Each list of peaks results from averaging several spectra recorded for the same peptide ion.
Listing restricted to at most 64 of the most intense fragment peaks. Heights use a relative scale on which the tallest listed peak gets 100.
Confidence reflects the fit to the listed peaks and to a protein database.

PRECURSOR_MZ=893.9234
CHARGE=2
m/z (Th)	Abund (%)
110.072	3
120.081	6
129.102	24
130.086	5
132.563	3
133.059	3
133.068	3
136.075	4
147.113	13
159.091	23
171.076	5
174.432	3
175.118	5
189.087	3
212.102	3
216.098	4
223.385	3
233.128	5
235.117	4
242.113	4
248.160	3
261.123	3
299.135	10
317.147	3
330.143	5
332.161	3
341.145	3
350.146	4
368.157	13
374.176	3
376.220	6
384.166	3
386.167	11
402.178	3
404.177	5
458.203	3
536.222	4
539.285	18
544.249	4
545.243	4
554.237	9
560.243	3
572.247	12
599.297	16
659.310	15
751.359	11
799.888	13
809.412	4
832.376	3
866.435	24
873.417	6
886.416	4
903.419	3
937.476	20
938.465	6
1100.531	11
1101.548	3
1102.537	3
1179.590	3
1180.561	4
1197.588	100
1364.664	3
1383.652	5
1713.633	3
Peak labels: y1-H2O = 129.10; y1-NH3 = 130.09; Imm-Y = 136.08; y1 = 147.11; Imm-W = 159.09; b2-H2O = 171.08; b2 = 189.09; AGS internal = 216.10; PY-CO internal = 233.13; b3-H2O = 242.11; y2 = 248.16; PY internal = 261.12; b4-H2O = 299.14; b4 = 317.15; PYA internal = 332.16; y4 = 376.22; b5-H2O = 386.17; AGSW internal = 402.18; b5 = 404.18; y5 = 539.29; PYAGGN internal = 560.24; b6-H2O = 572.25; y12²⁺ = 599.30; y16²⁺ = 799.89; y8 = 809.41; b8-H2O = 832.38; y9 = 866.44; y10 = 937.48; y10 iso1 = 938.47; y11 = 1100.53; y11 iso1 = 1101.55; y11 iso2 = 1102.54; y12-H2O = 1179.59; y12-NH3 = 1180.56; y12 = 1197.59; y13 = 1383.65
Matches:
1. STAGSWPYAGGNVYGATK (high)
Modifications: none; Intensity explained: 74%; Cleavages seen: 12 of 17; Taxon: Escherichia coli; Stretches of unproven order: S1-T2, A3-G4, G11-V13, G15-A16

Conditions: Sample organism: Escherichia coli. Fragment ions were generated by HCD.